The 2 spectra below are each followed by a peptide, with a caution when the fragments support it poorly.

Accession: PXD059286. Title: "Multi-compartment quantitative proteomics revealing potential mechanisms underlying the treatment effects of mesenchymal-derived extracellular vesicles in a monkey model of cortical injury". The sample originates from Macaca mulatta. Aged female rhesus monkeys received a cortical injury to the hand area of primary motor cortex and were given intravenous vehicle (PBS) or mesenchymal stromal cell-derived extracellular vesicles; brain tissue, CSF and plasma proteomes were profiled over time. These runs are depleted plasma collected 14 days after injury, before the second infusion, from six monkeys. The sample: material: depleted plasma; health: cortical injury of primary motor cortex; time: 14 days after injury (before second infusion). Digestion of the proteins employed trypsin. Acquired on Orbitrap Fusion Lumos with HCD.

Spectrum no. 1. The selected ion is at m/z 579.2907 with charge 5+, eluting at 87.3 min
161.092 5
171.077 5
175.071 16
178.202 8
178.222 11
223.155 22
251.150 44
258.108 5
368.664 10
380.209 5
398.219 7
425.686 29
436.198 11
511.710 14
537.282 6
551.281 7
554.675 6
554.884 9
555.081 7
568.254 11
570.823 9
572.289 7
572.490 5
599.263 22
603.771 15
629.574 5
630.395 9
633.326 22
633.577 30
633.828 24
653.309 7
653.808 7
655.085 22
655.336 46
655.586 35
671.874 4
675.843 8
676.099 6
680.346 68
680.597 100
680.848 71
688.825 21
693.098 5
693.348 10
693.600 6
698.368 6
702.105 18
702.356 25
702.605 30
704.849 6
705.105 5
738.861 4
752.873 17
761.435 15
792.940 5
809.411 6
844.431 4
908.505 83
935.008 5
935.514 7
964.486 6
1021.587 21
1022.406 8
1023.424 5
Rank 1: SSTSPDRIFFHLKAVALGDGGHYTC(cam)R - moderate, 75%
Marked peaks:
  425.69 y7++
  599.26 y4
  688.83 y13++
  752.87 y14++
  175.07 b2
  603.77 y11++
  511.71 y9++
  568.25 y10++
  436.20 y3
  368.66 y5++
  1022.41 y9
  653.81 y12++ M+1
  653.31 y12++
  809.41 y15++
  258.11 b3-H2O

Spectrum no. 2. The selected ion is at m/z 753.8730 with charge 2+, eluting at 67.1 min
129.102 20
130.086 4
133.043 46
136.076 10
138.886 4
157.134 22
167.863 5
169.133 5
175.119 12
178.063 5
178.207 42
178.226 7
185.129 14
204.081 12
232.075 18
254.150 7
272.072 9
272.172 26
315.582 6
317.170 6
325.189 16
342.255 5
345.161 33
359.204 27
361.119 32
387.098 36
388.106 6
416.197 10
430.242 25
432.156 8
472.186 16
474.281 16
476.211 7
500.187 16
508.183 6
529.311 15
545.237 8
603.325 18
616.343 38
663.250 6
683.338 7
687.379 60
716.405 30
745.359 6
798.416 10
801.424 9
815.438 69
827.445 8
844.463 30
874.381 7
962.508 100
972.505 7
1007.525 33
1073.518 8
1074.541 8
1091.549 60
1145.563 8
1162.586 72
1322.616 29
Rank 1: ALC(cam)AEFQASVASPR - moderate, 75%
Marked peaks:
  962.51 y9
  1162.59 y11
  815.44 y8
  687.38 y7
  1091.55 y10
  133.04 imm C(cam)
  616.34 y6
  345.16 b3
  361.12 internal-C(cam)AE
  1322.62 y12
  359.20 y3
  272.17 y2
  430.24 y4
  157.13 a2
  232.08 internal-C(cam)A
  529.31 y5
  185.13 b2
  175.12 y1
  204.08 internal-C(cam)A-CO
  416.20 b4
  798.42 y8-NH3
  1145.56 y11-NH3
  545.24 b5
  874.38 b8-NH3
  476.21 internal-AEFQ
  508.18 internal-C(cam)AEF
  745.36 precursor-NH3++